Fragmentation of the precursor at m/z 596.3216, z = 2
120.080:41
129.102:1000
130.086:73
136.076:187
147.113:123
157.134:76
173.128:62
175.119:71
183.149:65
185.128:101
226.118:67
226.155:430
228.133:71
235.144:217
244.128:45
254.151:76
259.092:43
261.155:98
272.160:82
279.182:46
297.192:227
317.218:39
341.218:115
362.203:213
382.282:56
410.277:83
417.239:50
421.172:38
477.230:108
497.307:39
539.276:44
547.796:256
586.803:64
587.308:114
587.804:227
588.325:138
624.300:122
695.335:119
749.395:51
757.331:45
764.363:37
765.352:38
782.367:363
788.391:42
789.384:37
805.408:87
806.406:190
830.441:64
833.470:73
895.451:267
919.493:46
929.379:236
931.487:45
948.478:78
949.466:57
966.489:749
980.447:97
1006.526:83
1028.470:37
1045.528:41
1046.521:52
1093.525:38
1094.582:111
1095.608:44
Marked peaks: y1 +K at 147.113 | y2 +N at 261.155 | y3 +T at 362.203 | y4 +D at 477.230 | y5 +F at 624.300 | y6 +A at 695.335 | y7 +S at 782.367 | y8 +L at 895.451 | y9 +A at 966.489 | y10 +K at 1094.582 | y10++ at 547.796 | b2 +PK at 226.155 | b3 +A at 297.192 | b4 +L at 410.277 | b5 +S at 497.307 | b8 +AFD at 830.441 | b9 +T at 931.487 | b10 +N at 1045.528 | y1-H2O at 129.102 | y1-NH3 at 130.086 | y2-NH3 at 244.128 | y7-H2O at 764.363 | y9-H2O at 948.478 | y9-NH3 at 949.466 | b3-H2O at 279.182 | a4 at 382.282 | precursor-NH3++ at 587.804 | int(AL-CO) at 157.134 | int(AL) at 185.128 | int(ALS-H2O) at 254.151 | int(ALS) at 272.160 | int(SAFD) at 421.172 | imm. F at 120.080
Hits: {"PKALSAFDTNK": "near certain, 99%"}
Calculated monoisotopic mass: 1190.6295 Da | Precursor neutral mass: 1190.629 Da | Residues whose order the peaks leave open: none

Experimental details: Sample conditions: run type: standard. MS/MS fragmentation: HCD. Origin: chemical peptide synthesis.